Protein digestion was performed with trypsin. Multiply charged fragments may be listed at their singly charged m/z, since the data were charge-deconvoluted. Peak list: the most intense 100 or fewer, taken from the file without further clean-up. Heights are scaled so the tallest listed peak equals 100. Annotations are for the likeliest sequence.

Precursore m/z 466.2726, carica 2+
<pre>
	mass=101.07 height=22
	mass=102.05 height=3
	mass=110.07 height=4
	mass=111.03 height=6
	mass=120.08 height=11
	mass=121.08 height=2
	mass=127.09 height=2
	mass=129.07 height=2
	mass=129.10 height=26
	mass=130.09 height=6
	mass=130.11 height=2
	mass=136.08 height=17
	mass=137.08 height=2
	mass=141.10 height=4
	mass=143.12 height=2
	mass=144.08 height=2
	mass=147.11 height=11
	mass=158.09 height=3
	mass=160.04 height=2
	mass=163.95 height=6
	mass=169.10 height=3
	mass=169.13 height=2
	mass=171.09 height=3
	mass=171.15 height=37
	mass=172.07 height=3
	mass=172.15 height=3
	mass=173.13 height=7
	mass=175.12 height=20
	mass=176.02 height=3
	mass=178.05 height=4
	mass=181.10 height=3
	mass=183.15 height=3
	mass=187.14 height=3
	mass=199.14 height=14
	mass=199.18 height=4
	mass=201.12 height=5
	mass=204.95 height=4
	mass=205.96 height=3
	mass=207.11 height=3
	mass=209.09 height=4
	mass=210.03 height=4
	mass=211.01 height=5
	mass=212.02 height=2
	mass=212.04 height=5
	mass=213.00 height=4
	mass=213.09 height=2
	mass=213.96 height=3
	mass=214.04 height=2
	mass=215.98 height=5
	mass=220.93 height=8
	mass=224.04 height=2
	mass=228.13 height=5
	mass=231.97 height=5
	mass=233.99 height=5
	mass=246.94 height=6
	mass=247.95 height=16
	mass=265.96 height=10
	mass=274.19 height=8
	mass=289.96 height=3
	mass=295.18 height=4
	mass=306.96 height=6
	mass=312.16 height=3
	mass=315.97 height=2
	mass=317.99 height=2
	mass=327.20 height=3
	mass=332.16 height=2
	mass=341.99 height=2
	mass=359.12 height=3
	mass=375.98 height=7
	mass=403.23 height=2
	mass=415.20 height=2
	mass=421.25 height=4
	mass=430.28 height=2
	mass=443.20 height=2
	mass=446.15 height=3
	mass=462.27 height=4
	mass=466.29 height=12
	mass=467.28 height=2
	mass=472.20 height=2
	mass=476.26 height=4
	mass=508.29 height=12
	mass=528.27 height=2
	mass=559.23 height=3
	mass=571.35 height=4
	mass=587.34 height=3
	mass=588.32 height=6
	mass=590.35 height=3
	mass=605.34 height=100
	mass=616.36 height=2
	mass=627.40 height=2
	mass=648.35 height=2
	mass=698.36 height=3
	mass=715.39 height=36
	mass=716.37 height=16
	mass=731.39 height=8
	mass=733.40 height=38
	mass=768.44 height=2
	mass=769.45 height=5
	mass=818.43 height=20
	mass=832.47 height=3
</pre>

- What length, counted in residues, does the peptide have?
  A total of 8 residues.

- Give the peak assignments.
  175.12 -> y1 +R | 274.19 -> y2 +V | 421.25 -> y3 +F | 508.29 -> y4 +S | 605.34 -> y5 +P | 733.40 -> y6 +Q | 832.47 -> y7 +V | 199.14 -> b2 +VV | 327.20 -> b3 +Q | 158.09 -> y1-NH3 | 587.34 -> y5-H2O | 588.32 -> y5-NH3 | 715.39 -> y6-H2O | 716.37 -> y6-NH3 | 171.15 -> a2 | 228.13 -> internal VQ | 332.16 -> internal PSF | 101.07 -> immonium Q | 120.08 -> immonium F | 121.08 -> immonium F 13C | 172.15 -> a2 13C

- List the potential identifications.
  VVQPSFVR
Reliability: 0.99

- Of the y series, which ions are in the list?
  y1, y2, y3, y4, y5, y6 and y7.